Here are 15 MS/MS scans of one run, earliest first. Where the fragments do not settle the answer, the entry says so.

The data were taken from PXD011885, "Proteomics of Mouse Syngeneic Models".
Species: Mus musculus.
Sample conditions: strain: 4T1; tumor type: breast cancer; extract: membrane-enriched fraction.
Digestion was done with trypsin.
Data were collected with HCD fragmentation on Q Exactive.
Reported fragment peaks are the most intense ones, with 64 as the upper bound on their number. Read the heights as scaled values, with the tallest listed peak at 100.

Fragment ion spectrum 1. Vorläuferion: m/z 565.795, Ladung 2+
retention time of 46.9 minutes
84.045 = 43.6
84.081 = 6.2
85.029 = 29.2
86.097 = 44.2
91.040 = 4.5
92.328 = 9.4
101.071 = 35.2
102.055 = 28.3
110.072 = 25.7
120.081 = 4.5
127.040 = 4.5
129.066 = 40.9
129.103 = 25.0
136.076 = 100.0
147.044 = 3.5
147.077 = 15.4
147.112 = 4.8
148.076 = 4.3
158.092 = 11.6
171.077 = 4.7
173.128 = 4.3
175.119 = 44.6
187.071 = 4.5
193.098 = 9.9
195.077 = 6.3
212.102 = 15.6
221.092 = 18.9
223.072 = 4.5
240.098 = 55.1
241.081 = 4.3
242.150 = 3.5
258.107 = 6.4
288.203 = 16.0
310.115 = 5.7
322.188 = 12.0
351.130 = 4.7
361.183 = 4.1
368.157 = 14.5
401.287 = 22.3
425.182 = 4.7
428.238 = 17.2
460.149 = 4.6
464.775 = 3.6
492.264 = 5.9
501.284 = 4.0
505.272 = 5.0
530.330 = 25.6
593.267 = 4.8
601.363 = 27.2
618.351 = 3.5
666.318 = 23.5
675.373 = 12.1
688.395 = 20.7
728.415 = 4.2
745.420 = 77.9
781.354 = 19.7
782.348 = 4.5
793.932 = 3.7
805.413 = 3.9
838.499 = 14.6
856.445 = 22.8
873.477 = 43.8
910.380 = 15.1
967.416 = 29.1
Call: EQQGSAELLR
Certainty: 99%
Alternatives: none close
Explained intensity: 52%
Protein match: MKIAA0225 protein (Nup205, Q6ZQG1)
Neutral mass: 1129.575 Da
Explained peaks:
| m/z | ion |
|---|---|
| 84.05 | E-18 immonium |
| 86.10 | L/I immonium |
| 101.07 | Q immonium |
| 102.06 | a1 |
| 158.09 | y1-17 |
| 175.12 | y1 |
| 240.10 | b2-18 |
| 241.08 | b2-17 |
| 258.11 | b2 |
| 288.20 | y2 |
| 368.16 | b3-18 |
| 401.29 | y3 |
| 425.18 | b4-18 |
| 428.24 | y8-18^2 |
| 492.26 | y9-18^2 |
| 530.33 | y4 |
| 601.36 | y5 |
| 688.40 | y6 |
| 745.42 | y7 |
| 856.45 | y8-17 |
| 873.48 | y8 |

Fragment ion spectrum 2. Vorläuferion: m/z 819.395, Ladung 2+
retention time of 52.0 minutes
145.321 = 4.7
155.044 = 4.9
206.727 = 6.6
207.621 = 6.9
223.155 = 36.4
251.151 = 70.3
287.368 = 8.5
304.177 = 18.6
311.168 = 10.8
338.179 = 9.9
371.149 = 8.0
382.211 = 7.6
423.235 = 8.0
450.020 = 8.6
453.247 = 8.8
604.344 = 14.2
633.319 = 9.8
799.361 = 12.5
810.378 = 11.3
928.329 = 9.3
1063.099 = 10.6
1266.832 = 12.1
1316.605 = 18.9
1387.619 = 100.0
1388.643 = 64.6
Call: HLATSDTLASSSEYR
Certainty: 90%
Alternatives: none close
Explained intensity: 59%
Protein match: Endoplasmic reticulum metallopeptidase 1 (Ermp1, Q3UVK0)
Neutral mass: 1636.775 Da
Explained peaks:
| m/z | ion |
|---|---|
| 223.16 | a2 |
| 251.15 | b2 |
| 304.18 | b3-18 |
| 338.18 | y2 |
| 423.24 | b4 |
| 799.36 | y7 |
| 810.38 | p-18^2 |
| 1316.61 | y12 |
| 1387.62 | y13 |

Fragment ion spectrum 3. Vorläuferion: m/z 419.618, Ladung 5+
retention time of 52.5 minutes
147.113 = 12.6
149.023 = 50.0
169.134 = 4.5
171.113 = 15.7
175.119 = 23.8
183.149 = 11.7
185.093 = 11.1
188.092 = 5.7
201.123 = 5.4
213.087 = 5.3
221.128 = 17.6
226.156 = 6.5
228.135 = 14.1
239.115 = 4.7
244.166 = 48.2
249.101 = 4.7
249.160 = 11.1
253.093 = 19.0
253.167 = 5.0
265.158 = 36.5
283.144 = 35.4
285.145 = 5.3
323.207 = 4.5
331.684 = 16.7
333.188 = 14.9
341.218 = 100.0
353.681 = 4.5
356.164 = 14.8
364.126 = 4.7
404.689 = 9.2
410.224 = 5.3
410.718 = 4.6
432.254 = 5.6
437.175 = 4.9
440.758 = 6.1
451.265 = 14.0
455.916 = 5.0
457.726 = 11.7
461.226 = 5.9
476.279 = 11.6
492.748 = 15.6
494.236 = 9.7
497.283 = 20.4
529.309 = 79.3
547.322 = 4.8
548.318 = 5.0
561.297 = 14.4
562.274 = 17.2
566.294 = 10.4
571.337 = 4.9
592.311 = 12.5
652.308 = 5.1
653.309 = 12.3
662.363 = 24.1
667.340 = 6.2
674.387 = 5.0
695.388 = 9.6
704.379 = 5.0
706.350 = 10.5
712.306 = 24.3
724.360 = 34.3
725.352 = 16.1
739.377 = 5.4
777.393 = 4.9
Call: QTFTHNPLLQHDPSHPPK
Certainty: 90%
Alternatives: none close
Explained intensity: 33%
Protein match: Mitochondrial inner membrane protein OXA1L (Oxa1l, Q8BGA9)
Neutral mass: 2093.054 Da
Explained peaks:
| m/z | ion |
|---|---|
| 147.11 | y1 |
| 171.11 | y3^2 |
| 213.09 | b2-17 |
| 226.16 | y2-18 |
| 244.17 | y2 |
| 323.21 | y3-18 |
| 331.68 | y6^2 |
| 341.22 | y3 |
| 356.16 | b6-18^2 |
| 404.69 | b7-18^2 |
| 437.18 | internal HDPS |
| 455.92 | y12^3 |
| 457.73 | y8^2 |
| 494.24 | internal LQHD |
| 662.36 | y6 |
| 712.31 | b6-17 |
| 777.39 | y7 |

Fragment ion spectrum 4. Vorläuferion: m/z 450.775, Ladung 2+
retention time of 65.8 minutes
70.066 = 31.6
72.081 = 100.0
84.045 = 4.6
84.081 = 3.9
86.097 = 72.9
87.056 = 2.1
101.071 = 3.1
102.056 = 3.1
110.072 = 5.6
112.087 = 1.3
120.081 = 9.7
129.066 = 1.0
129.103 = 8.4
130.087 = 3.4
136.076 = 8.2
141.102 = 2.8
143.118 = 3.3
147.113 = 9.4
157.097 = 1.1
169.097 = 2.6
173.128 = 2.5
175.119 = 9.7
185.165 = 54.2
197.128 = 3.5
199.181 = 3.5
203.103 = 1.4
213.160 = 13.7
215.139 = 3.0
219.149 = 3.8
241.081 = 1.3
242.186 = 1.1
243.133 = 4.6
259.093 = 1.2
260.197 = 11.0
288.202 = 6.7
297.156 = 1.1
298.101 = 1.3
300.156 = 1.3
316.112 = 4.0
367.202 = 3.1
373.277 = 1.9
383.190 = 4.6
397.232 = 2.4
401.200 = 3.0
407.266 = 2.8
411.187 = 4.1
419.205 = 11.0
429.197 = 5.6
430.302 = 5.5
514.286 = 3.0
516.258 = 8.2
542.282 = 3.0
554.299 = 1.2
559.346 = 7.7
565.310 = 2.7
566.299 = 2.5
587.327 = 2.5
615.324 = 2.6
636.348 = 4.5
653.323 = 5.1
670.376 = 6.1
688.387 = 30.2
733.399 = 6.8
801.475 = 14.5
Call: VLEEGLLK
Certainty: 99%
Alternatives: none close
Explained intensity: 68%
Protein match: Myb-binding protein 1A (Mybbp1a, Q7TPV4)
Neutral mass: 899.535 Da
Explained peaks:
| m/z | ion |
|---|---|
| 72.08 | V immonium |
| 84.05 | E-18 immonium |
| 84.08 | K-17 immonium |
| 86.10 | L/I immonium |
| 102.06 | E immonium |
| 129.10 | y1-18 |
| 130.09 | y1-17 |
| 147.11 | y1 |
| 185.17 | a2 |
| 213.16 | b2 |
| 215.14 | internal LE-28 |
| 241.08 | internal EE-18 |
| 242.19 | y2-18 |
| 243.13 | internal LE |
| 259.09 | internal EE |
| 260.20 | y2 |
| 298.10 | internal EEG-18 |
| 300.16 | internal EGL |
| 316.11 | internal EEG |
| 373.28 | y3 |
| 429.20 | internal LEEG |
| 430.30 | y4 |
| 559.35 | y5 |
| 670.38 | y6-18 |
| 688.39 | y6 |
| 801.48 | y7 |

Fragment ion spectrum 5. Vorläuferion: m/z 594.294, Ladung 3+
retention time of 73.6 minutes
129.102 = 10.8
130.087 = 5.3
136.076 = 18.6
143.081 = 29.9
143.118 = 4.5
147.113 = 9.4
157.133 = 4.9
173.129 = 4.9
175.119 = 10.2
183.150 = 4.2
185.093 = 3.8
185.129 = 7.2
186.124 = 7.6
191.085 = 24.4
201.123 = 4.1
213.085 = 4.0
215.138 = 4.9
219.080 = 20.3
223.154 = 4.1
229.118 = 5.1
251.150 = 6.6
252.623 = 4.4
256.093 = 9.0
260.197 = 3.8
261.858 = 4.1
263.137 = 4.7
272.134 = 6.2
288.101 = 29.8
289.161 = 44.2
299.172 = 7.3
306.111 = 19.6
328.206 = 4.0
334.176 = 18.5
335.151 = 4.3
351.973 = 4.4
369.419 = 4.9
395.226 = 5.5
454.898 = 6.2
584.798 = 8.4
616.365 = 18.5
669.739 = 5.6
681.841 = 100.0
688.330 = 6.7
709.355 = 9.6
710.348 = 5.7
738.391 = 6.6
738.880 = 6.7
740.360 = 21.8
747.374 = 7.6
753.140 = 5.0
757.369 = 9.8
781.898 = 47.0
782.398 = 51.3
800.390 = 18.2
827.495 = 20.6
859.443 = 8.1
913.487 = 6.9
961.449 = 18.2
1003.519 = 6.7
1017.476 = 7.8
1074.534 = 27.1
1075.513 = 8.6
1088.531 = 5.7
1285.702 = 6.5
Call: SMSLPSYRPLTSGDNR
Certainty: 90%
Alternatives: none close
Explained intensity: 48%
Protein match: Rab11 family-interacting protein 1 (Rab11fip1, Q9D620)
Neutral mass: 1779.860 Da
Explained peaks:
| m/z | ion |
|---|---|
| 136.08 | Y immonium |
| 173.13 | internal SL-28 |
| 175.12 | y1 |
| 185.09 | internal PS |
| 191.09 | a2 |
| 201.12 | internal SL |
| 215.14 | internal LT |
| 219.08 | b2 |
| 272.13 | y2-17 |
| 288.10 | b3-18 |
| 289.16 | y2 |
| 306.11 | b3 |
| 681.84 | y12^2 |
| 738.39 | y13^2 |
| 781.90 | y14^2 |
| 782.40 | y14^2 iso1 |

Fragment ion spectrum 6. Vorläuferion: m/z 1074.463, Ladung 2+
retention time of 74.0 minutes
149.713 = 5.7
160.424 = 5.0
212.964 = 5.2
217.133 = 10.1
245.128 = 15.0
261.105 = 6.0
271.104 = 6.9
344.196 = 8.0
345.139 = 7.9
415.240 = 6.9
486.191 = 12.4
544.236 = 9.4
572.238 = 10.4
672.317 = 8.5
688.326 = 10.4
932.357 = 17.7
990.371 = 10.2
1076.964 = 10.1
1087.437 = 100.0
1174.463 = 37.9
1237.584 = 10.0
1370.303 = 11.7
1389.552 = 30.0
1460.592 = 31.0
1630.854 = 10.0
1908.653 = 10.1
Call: QSEPFVASQSPPYEDGSADH
Certainty: 90%
Alternatives: none close
Explained intensity: 74%
Protein match: Potassium channel subfamily K member 1 (Kcnk1, O08581)
Neutral mass: 2146.911 Da
Explained peaks:
| m/z | ion |
|---|---|
| 217.13 | internal PF-28 |
| 245.13 | internal PF |
| 271.10 | y2 |
| 344.20 | internal PFV |
| 345.14 | b3 |
| 486.19 | y5 |
| 572.24 | b5-17 |
| 688.33 | b6 |
| 990.37 | y9 |
| 1087.44 | y10 |
| 1174.46 | y11 |
| 1237.58 | b12-18 |
| 1389.55 | y13 |
| 1460.59 | y14 |

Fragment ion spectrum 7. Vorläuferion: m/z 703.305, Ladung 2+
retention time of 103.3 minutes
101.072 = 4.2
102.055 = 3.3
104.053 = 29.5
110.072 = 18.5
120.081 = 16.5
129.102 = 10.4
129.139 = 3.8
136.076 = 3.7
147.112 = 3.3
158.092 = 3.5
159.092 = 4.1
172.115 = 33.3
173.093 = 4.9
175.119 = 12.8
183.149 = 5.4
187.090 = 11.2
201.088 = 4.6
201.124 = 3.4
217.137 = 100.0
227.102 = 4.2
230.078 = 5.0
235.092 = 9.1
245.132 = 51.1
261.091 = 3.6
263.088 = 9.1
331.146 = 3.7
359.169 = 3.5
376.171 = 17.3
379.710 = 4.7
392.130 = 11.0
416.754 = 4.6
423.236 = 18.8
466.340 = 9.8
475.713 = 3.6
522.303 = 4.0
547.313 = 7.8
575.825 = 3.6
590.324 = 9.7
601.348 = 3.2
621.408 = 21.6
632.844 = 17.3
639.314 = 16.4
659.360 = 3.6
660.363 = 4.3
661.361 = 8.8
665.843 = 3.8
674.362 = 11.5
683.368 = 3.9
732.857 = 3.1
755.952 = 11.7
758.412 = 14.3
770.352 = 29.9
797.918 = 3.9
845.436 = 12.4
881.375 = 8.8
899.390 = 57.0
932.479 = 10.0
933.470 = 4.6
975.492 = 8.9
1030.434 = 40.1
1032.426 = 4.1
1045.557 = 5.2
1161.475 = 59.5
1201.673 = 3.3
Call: LMEDQQHM(ox)AMR
Certainty: 65%
Alternatives: LMEDQQHMAM(ox)R, probability 20%
Same sequence; the site is what is uncertain.
Protein match: MHC class II regulatory factor RFX1 (Rfx1, P48377)
Neutral mass: 1404.595 Da
Explained peaks (top candidate):
| m/z | ion |
|---|---|
| 101.07 | Q immonium |
| 102.06 | E immonium |
| 104.05 | M immonium |
| 110.07 | H immonium |
| 158.09 | y1-17 |
| 175.12 | y1 |
| 217.14 | a2 |
| 245.13 | b2 |
| 331.15 | y5^2 |
| 1032.43 | y8 |
| 1161.48 | y9 |

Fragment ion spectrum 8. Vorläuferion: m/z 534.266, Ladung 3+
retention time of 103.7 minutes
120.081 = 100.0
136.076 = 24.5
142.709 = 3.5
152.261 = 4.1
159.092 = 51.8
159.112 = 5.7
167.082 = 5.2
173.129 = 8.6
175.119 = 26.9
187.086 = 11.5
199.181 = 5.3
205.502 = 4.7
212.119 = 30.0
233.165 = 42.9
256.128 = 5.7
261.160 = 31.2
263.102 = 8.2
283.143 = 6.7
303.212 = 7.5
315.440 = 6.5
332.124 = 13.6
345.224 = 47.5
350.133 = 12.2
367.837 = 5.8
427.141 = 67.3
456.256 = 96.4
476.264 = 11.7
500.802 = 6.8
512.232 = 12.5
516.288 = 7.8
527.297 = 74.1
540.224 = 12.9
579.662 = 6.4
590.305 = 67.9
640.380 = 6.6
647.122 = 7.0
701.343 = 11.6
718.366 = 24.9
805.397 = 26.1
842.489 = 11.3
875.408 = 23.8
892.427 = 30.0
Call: FLFDSVSSQNMGLR
Certainty: 99%
Alternatives: none close
Explained intensity: 49%
Protein match: Importin-5 (Ipo5, Q8BKC5)
Neutral mass: 1599.776 Da
Explained peaks:
| m/z | ion |
|---|---|
| 120.08 | F immonium |
| 175.12 | y1 |
| 233.17 | a2 |
| 261.16 | b2 |
| 263.10 | internal FD |
| 332.12 | internal FDS-18 |
| 345.22 | y3 |
| 350.13 | internal FDS |
| 476.26 | y4 |
| 590.31 | y5 |
| 701.34 | y6-17 |
| 718.37 | y6 |
| 805.40 | y7 |
| 875.41 | y8-17 |
| 892.43 | y8 |

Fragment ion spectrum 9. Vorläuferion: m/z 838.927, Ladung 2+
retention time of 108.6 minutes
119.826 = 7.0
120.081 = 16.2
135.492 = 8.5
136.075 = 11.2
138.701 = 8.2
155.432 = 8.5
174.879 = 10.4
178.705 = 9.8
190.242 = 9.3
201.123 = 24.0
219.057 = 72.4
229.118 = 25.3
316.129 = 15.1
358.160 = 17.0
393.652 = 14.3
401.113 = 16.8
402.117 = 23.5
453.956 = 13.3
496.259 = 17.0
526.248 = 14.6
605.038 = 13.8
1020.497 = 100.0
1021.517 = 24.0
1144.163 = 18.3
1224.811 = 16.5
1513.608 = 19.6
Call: VEEWLPSPSGVWYK
Certainty: 90%
Alternatives: none close
Explained intensity: 36%
Protein match: Immunoglobulin superfamily member 3 (Igsf3, Q6ZQA6)
Neutral mass: 1675.839 Da
Explained peaks:
| m/z | ion |
|---|---|
| 136.08 | Y immonium |
| 201.12 | a2 |
| 229.12 | b2 |
| 358.16 | b3 |
| 496.26 | y3 |
| 1020.50 | y9 |

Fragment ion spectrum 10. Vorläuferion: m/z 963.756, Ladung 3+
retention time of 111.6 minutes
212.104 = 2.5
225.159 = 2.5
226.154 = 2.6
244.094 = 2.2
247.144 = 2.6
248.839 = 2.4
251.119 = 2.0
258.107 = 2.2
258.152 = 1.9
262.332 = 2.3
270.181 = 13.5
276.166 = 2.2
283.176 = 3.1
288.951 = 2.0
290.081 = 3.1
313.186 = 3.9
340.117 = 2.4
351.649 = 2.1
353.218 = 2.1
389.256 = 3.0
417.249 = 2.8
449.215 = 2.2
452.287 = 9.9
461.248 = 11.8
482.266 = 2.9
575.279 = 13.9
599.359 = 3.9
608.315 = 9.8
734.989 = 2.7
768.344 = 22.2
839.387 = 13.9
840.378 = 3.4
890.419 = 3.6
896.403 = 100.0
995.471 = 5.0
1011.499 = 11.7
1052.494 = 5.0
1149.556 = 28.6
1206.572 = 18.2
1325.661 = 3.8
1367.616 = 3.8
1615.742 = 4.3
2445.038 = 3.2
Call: GLVFMSIC(cam)EENENC(cam)GPGVGAC(cam)FGQTR
Certainty: 90%
Alternatives: none close
Explained intensity: 77%
Protein match: Cation-independent mannose-6-phosphate receptor (Igf2r, Q07113)
Neutral mass: 2888.246 Da
Explained peaks:
| m/z | ion |
|---|---|
| 212.10 | internal GPG |
| 244.09 | internal EN |
| 247.14 | internal VF |
| 258.15 | y2-18 |
| 270.18 | b3 |
| 276.17 | y2 |
| 290.08 | internal C(cam)E |
| 389.26 | a4 |
| 417.25 | b4 |
| 461.25 | y4 |
| 575.28 | y11^2 |
| 608.32 | y5 |
| 768.34 | y6 |
| 839.39 | y7 |
| 890.42 | b8-18 |
| 896.40 | y8 |
| 995.47 | y9 |
| 1052.49 | y10 |
| 1149.56 | y11 |
| 1206.57 | y12 |

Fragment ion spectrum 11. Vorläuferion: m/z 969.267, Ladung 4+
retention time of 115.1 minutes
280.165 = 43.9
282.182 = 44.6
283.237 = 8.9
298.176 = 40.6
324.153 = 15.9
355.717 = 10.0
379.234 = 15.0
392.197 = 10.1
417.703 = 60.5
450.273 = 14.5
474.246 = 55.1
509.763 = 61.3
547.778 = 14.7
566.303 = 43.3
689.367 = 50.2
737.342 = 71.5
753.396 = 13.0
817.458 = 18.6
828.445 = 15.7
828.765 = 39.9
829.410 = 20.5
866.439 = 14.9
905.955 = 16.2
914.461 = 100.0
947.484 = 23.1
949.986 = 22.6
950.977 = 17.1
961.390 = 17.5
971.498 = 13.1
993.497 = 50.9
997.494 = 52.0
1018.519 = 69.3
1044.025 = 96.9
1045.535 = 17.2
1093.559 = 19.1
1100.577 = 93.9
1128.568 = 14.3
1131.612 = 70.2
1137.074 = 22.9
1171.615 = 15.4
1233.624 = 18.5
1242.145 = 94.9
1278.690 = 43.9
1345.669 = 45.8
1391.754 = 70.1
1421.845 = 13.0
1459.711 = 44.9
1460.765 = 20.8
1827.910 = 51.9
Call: IFPPESSAPAPLALPLSVTSAPTAVNSSAPADKPLSNMK
Certainty: 90%
Alternatives: none close
Explained intensity: 66%
Protein match: Poly [ADP-ribose] polymerase (Parp1, Q921K2)
Neutral mass: 3873.039 Da
Explained peaks:
| m/z | ion |
|---|---|
| 280.17 | internal PLS-18 |
| 282.18 | internal APL |
| 298.18 | internal PLS |
| 324.15 | internal PPE |
| 379.23 | internal PAPL |
| 392.20 | y3 |
| 450.27 | internal PAPLA |
| 566.30 | b5-18 |
| 689.37 | y6 |
| 817.46 | y7 |
| 828.45 | y25^3 |
| 829.41 | b8 |
| 905.96 | y18-17^2 |
| 914.46 | y18^2 |
| 949.99 | y19^2 |
| 993.50 | y20^2 |
| 997.49 | b10 |
| 1044.03 | y21^2 |
| 1093.56 | y22^2 |
| 1100.58 | y10 |
| 1128.57 | y23-17^2 |
| 1137.07 | y23^2 |
| 1171.62 | y11 |
| 1233.62 | y25-17^2 |
| 1242.15 | y25^2 |
| 1278.69 | b13 |
| 1345.67 | y13 |
| 1391.75 | b14 |
| 1459.71 | y14 |
| 1827.91 | y18 |

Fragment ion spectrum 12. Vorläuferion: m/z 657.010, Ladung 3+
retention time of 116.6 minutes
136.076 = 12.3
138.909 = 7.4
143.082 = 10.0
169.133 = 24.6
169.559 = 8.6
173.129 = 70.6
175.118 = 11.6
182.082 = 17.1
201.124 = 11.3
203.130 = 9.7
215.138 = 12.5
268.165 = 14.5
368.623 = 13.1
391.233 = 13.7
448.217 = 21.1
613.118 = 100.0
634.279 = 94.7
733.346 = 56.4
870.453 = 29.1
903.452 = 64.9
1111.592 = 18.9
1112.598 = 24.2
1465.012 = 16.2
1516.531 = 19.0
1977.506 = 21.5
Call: FPLPTWQPVAVVGEGTDR
Certainty: 90%
Alternatives: none close
Explained intensity: 42%
Protein match: Adenine nucleotide translocase lysine N-methyltransferase (Antkmt, Q501J2)
Neutral mass: 1968.008 Da
Explained peaks:
| m/z | ion |
|---|---|
| 175.12 | y1 |
| 268.17 | internal PVA |
| 448.22 | y4 |
| 634.28 | y6 |
| 733.35 | y7 |
| 870.45 | b7 |
| 903.45 | y9 |

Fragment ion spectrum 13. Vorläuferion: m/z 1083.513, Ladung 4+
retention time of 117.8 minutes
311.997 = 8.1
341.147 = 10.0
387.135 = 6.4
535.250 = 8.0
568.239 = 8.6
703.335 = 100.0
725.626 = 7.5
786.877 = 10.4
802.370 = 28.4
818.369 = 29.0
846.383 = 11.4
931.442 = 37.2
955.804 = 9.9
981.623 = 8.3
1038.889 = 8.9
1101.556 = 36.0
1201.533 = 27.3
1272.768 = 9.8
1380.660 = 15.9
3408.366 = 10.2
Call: MDDKNVVPIC(cam)QPSAGVHIVMPGYYSPENMGLLDPATSDGR
Certainty: 60%
Alternatives: none close
Neutral mass: 4330.023 Da
Explained peaks:
| m/z | ion |
|---|---|
| 341.15 | internal PEN |
| 535.25 | y5 |
| 568.24 | internal PGYYS |
| 703.34 | y7 |
| 786.88 | y15^2 |
| 802.37 | b7 |
| 818.37 | y8 |
| 931.44 | y9 |
| 1101.56 | y11 |

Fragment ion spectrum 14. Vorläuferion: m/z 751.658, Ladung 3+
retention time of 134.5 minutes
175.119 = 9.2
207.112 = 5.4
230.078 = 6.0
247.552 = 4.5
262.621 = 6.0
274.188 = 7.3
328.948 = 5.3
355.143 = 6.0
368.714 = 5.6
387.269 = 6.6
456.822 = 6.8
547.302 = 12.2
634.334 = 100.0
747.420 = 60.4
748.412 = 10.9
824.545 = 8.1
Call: YADESGNMDFDNFISC(cam)LVR
Certainty: 90%
Alternatives: none close
Explained intensity: 80%
Protein match: Calpain small subunit 1 (Capns1, O88456)
Neutral mass: 2251.952 Da
Explained peaks:
| m/z | ion |
|---|---|
| 175.12 | y1 |
| 207.11 | a2 |
| 230.08 | internal DN |
| 274.19 | y2 |
| 387.27 | y3 |
| 547.30 | y4 |
| 634.33 | y5 |
| 747.42 | y6 |

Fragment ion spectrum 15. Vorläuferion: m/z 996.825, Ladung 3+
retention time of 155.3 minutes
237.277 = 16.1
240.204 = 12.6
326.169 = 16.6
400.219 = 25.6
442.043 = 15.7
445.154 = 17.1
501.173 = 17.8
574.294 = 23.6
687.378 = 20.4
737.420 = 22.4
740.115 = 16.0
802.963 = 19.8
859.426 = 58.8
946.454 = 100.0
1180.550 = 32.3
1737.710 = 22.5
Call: TLQGLPLDLPLEEEMESFSGDLGNLDR
Certainty: 60%
Alternatives: none close
Neutral mass: 2987.453 Da
Explained peaks:
| m/z | ion |
|---|---|
| 326.17 | b3-17 |
| 400.22 | b4 |
| 574.29 | y5 |
| 687.38 | y6 |
| 859.43 | y8 |
| 946.45 | y9 |
| 1180.55 | y11 |